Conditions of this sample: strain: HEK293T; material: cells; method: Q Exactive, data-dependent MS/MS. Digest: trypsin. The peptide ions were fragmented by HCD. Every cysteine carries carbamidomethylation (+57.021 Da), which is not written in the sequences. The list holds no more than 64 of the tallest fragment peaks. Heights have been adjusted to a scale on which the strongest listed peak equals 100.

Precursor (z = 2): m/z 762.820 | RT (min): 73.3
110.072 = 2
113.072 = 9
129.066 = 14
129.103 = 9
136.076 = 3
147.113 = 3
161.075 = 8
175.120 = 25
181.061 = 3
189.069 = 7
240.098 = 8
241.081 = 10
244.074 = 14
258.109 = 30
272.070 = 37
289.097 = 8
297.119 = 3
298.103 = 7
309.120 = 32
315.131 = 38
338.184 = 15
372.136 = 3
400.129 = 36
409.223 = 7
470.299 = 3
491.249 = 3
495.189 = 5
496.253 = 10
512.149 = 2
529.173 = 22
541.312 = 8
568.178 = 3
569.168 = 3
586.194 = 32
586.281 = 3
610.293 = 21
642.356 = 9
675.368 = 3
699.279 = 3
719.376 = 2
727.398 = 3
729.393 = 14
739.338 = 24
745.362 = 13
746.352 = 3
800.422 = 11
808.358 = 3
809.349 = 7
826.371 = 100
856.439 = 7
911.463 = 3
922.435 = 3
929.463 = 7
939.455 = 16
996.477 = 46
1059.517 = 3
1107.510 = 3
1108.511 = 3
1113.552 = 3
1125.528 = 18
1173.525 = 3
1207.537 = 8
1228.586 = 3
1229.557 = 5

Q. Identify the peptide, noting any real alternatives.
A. (pyro)-QCQEGLSENSAYR, probability 0.90

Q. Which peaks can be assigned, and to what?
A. 175.12 (y1) | 338.18 (y2) | 409.22 (y3) | 496.25 (y4) | 610.29 (y5) | 739.34 (y6) | 826.37 (y7) | 939.46 (y8) | 996.48 (y9) | 1125.53 (y10) | 272.07 (b2) | 400.13 (b3) | 529.17 (b4) | 586.19 (b5) | 699.28 (b6) | 808.36 (y7-H2O) | 809.35 (y7-NH3) | 922.44 (y8-NH3) | 1107.51 (y10-H2O) | 512.15 (b4-NH3) | 568.18 (b5-H2O) | 569.17 (b5-NH3) | 244.07 (a2) | 372.14 (a3) | 240.10 (int QE-H2O) | 258.11 (int QE) | 289.10 (int CQ) | 297.12 (int QEG-H2O) | 315.13 (int QEG) | 136.08 (imm. Y) | 1108.51 (y10-H2O iso1)

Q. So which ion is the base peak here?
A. The m/z 826.371 peak is y7, meaning the last 7 residues (SENSAYR), charge 1+.

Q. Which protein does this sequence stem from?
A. YY1-associated protein 1 (YY1AP1, Q9H869), residues 733 to 745.